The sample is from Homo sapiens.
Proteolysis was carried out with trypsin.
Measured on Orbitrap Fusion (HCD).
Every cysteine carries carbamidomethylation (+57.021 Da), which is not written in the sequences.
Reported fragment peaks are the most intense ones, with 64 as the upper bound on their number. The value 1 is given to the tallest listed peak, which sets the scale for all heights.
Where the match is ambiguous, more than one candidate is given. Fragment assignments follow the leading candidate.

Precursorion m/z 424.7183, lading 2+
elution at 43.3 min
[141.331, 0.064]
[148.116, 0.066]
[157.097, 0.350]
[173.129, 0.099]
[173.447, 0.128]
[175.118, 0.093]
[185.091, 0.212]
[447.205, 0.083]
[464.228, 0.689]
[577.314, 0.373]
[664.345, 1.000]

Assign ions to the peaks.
{"157.097": "a2", "175.118": "y1", "185.091": "b2", "447.205": "y4-NH3", "464.228": "y4", "577.314": "y5", "664.345": "y6"}

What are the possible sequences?
SPSLGTMR (99%)